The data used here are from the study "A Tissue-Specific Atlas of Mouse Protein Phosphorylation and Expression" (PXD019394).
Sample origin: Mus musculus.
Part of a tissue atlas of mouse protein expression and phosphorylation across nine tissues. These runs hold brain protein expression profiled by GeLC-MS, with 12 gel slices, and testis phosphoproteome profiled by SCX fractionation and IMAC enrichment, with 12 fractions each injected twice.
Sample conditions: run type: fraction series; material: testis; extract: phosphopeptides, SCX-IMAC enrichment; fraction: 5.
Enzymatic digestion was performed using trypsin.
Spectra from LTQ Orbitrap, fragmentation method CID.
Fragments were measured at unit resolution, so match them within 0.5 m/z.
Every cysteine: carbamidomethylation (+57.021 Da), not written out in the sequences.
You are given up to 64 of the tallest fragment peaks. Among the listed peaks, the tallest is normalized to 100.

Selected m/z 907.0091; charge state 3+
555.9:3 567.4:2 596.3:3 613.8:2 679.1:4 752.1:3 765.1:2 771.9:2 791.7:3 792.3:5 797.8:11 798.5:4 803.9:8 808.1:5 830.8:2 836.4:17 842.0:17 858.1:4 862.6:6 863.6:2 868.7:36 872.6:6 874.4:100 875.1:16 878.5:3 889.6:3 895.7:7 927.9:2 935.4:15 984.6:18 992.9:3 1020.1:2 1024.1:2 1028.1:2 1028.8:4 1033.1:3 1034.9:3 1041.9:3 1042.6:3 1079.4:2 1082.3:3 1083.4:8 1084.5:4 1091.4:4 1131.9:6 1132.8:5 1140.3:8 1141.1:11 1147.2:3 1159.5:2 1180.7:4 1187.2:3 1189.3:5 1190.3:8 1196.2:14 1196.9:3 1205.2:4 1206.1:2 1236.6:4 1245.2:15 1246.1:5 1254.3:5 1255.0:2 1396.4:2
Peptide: VIENT(+79.97)DGS(+79.97)EEEMDARDSDFNGTK (leaning, 75%); else VIENT(+79.97)DGSEEEMDARDS(+79.97)DFNGTK (doubtful, 20%)
Positional isomers that this scan does not fully resolve.
From protein: Myosin-11 (Myh11, O08638); Position in protein: 1947-1969; Precursor neutral mass: 2718.005 Da
Peak identities, taking the likeliest candidate:
803.9 y21-H3PO4^3
836.4 y21^3
874.4 precursor-H3PO4^3
935.4 y17-H3PO4^2
984.6 y17^2
992.9 y18-H3PO4^2
1041.9 y18^2
1083.4 y19-H3PO4^2
1236.6 b21^2
1245.2 y21-H2O^2
1396.4 b12-H3PO4